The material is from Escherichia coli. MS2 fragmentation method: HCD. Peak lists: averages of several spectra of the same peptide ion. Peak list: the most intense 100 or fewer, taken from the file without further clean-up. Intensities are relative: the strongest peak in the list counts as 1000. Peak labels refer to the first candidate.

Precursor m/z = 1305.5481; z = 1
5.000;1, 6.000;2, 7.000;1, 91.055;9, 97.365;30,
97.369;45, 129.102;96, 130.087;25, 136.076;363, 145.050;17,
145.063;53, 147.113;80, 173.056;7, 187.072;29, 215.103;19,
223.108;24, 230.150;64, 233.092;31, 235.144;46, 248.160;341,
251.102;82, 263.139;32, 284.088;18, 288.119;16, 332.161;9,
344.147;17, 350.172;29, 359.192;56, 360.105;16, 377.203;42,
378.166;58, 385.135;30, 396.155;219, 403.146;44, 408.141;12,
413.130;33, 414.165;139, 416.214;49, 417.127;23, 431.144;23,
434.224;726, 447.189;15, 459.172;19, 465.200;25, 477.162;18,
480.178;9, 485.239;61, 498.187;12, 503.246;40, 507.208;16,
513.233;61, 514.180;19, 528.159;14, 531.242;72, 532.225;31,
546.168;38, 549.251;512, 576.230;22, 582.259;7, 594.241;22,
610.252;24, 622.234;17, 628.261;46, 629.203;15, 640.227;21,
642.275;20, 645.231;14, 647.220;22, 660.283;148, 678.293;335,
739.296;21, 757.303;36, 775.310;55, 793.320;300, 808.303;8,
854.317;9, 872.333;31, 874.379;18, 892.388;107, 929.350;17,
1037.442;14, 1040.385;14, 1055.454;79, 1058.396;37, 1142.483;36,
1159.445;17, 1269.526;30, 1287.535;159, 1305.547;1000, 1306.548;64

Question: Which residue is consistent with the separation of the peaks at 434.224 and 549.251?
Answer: For a gap of 115.027, the match is asparagine (N) with deamidation, with residue mass 115.027.

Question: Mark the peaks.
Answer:
- 129.10: y1-H2O
- 136.08: imm Y
- 145.06: internal N[Deamidated]G-CO
- 147.11: y1
- 173.06: internal N[Deamidated]G
- 187.07: internal GE
- 215.10: internal VD
- 223.11: a2
- 230.15: y2-H2O
- 235.14: internal YV-CO
- 248.16: y2
- 251.10: b2
- 263.14: internal YV
- 288.12: internal GET
- 332.16: internal SYV-H2O
- 344.15: internal VDE
- 350.17: internal SYV
- 359.19: y3-H2O
- 360.11: internal DEN[Deamidated]
- 377.20: y3
- 378.17: internal YVD
- 403.15: internal N[Deamidated]GET
- 414.17: b3
- 416.21: y4-H2O
- 417.13: internal DEN[Deamidated]G
- 431.14: internal EN[Deamidated]GE
- 434.22: y4
- 459.17: internal VDEN[Deamidated]
- 465.20: internal SYVD
- 485.24: a4
- 507.21: internal YVDE
- 513.23: b4
- 531.24: y5-H2O
- 532.23: y5-NH3
- 549.25: y5
- 610.25: b5-H2O
- 628.26: b5
- 660.28: y6-H2O
- 678.29: y6
- 739.30: b6-H2O
- 757.30: b6
- 775.31: y7-H2O
- 793.32: y7
- 854.32: b7-H2O
- 872.33: b7
- 874.38: y8-H2O
- 892.39: y8
- 929.35: b8
- 1037.44: y9-H2O
- 1040.39: b9-H2O
- 1055.45: y9
- 1058.40: b9
- 1142.48: y10
- 1159.45: b10
- 1287.54: parent-H2O
- 1305.55: parent
- 1306.55: parent+i

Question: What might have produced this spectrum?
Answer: YSYVDEN[Deamidated]GETK (prob. 99%)

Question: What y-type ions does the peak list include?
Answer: y1, y2, y3, y4, y5, y6, y7, y8, y9 and y10.